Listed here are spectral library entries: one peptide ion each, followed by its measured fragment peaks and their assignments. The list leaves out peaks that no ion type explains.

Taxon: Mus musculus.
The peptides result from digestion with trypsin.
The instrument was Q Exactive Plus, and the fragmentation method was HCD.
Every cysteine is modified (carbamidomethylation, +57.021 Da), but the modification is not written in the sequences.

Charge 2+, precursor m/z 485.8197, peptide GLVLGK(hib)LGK
129.103 (rel. 8) (y1-H2O)
130.087 (rel. 3) (y1-NH3)
143.118 (rel. 100) (a2)
147.113 (rel. 8) (y1)
171.113 (rel. 59) (b2)
185.165 (rel. 24) (internal LV-CO)
186.124 (rel. 4) (y2-H2O)
204.135 (rel. 30) (y2)
213.161 (rel. 8) (internal LV)
244.166 (rel. 5) (internal GK(hib)-CO)
270.182 (rel. 30) (b3)
272.161 (rel. 31) (internal GK(hib))
299.209 (rel. 2) (y3-H2O)
300.229 (rel. 4) (internal K(hib)L-CO)
317.219 (rel. 46) (y3)
328.224 (rel. 2) (internal K(hib)L)
351.233 (rel. 2) (y6^2)
385.246 (rel. 60) (internal LGK(hib))
442.267 (rel. 4) (internal GK(hib)LG)
498.330 (rel. 7) (internal LGK(hib)L)
513.342 (rel. 1) (y4-H2O)
531.352 (rel. 12) (y4)
588.374 (rel. 88) (y5)
701.458 (rel. 81) (y6)
800.528 (rel. 28) (y7)
Assignment confidence: high

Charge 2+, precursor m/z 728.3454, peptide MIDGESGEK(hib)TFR
104.053 (rel. 13) (M immonium)
173.056 (rel. 4) (internal DG)
175.119 (rel. 10) (y1)
187.072 (rel. 3) (internal GE)
201.124 (rel. 2) (internal ID-CO)
217.137 (rel. 100) (a2)
229.119 (rel. 3) (internal ID)
245.133 (rel. 10) (b2)
274.104 (rel. 2) (internal GES)
284.091 (rel. 1) (internal DGE-H2O)
286.141 (rel. 3) (internal IDG)
302.099 (rel. 7) (internal DGE)
316.189 (rel. 2) (internal K(hib)T)
322.188 (rel. 5) (y2)
360.161 (rel. 4) (b3)
389.132 (rel. 1) (internal DGES)
406.210 (rel. 2) (y3-NH3)
423.237 (rel. 6) (y3)
620.342 (rel. 2) (y4-NH3)
637.368 (rel. 11) (y4)
766.414 (rel. 4) (y5)
823.434 (rel. 16) (y6)
892.457 (rel. 3) (y7-H2O)
910.466 (rel. 41) (y7)
1021.496 (rel. 2) (y8-H2O)
1039.508 (rel. 8) (y8)
1078.526 (rel. 3) (y9-H2O)
1096.530 (rel. 36) (y9)
1193.554 (rel. 7) (y10-H2O)
1211.559 (rel. 69) (y10)
1324.642 (rel. 4) (y11)
Assignment confidence: high

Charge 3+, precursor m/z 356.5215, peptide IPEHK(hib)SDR
110.072 (rel. 100) (H immonium)
112.087 (rel. 7) (R-NH3 immonium)
158.093 (rel. 16) (y1-NH3)
175.119 (rel. 85) (y1)
199.108 (rel. 29) (internal PE-CO)
227.103 (rel. 6) (internal PE)
239.114 (rel. 4) (internal EH-CO)
249.099 (rel. 17) (internal EH-H2O)
267.109 (rel. 17) (internal EH)
290.145 (rel. 6) (y2)
352.199 (rel. 18) (internal HK(hib))
364.163 (rel. 7) (internal PEH)
364.689 (rel. 27) (y5^2)
377.179 (rel. 41) (y3)
420.204 (rel. 8) (y6-H2O^2)
439.233 (rel. 6) (internal HK(hib)S)
463.233 (rel. 4) (internal EHK(hib)-H2O)
477.737 (rel. 4) (y7^2)
481.243 (rel. 5) (internal EHK(hib))
554.258 (rel. 3) (internal HK(hib)SD)
573.299 (rel. 12) (y4-H2O)
574.288 (rel. 8) (y4-NH3)
591.312 (rel. 54) (y4)
711.346 (rel. 4) (y5-NH3)
728.371 (rel. 41) (y5)
839.401 (rel. 7) (y6-H2O)
857.414 (rel. 21) (y6)
Assignment confidence: high

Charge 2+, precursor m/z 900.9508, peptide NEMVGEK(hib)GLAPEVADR
102.055 (rel. 5) (E immonium)
104.053 (rel. 22) (M immonium)
175.119 (rel. 37) (y1)
187.071 (rel. 6) (internal GE)
216.098 (rel. 23) (a2)
226.083 (rel. 15) (b2-H2O)
227.103 (rel. 6) (internal PE)
244.093 (rel. 100) (b2)
290.147 (rel. 7) (y2)
326.171 (rel. 7) (internal PEV)
347.139 (rel. 7) (a3)
357.124 (rel. 7) (b3-H2O)
358.107 (rel. 9) (b3-NH3)
361.183 (rel. 9) (y3)
375.134 (rel. 63) (b3)
383.191 (rel. 10) (internal GEK(hib)-H2O)
385.245 (rel. 6) (internal K(hib)GL)
397.211 (rel. 8) (internal APEV)
401.204 (rel. 10) (internal GEK(hib))
458.228 (rel. 7) (internal GEK(hib)G)
460.253 (rel. 15) (y4)
474.199 (rel. 5) (b4)
669.323 (rel. 8) (y6-NH3)
686.348 (rel. 67) (y6)
757.385 (rel. 45) (y7)
870.474 (rel. 16) (y8)
927.492 (rel. 96) (y9)
1098.524 (rel. 5) (b10-NH3)
1141.620 (rel. 48) (y10)
1270.667 (rel. 13) (y11)
1327.687 (rel. 94) (y12)
1557.802 (rel. 5) (y14)
Assignment confidence: high

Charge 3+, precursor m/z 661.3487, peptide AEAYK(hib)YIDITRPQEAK
102.055 (rel. 18) (E immonium)
129.103 (rel. 16) (y1-H2O)
130.087 (rel. 10) (y1-NH3)
136.076 (rel. 84) (Y immonium)
147.113 (rel. 17) (y1)
173.093 (rel. 81) (a2)
201.088 (rel. 100) (b2)
201.124 (rel. 9) (y2-NH3)
218.151 (rel. 20) (y2)
272.125 (rel. 35) (b3)
350.208 (rel. 33) (internal YK(hib)-CO)
378.203 (rel. 37) (internal YK(hib))
449.241 (rel. 30) (internal AYK(hib))
471.776 (rel. 11) (y8^2)
491.290 (rel. 6) (internal K(hib)YI)
529.288 (rel. 10) (y9^2)
541.270 (rel. 9) (internal YK(hib)Y)
572.308 (rel. 18) (y5)
585.830 (rel. 22) (y10^2)
667.363 (rel. 44) (y11^2)
728.404 (rel. 12) (y6)
774.428 (rel. 34) (y12^2)
829.456 (rel. 32) (y7)
855.960 (rel. 11) (y13^2)
925.515 (rel. 6) (y8-NH3)
942.539 (rel. 28) (y8)
1040.548 (rel. 6) (y9-NH3)
1057.568 (rel. 77) (y9)
1170.651 (rel. 54) (y10)
1333.716 (rel. 50) (y11)
Assignment confidence: high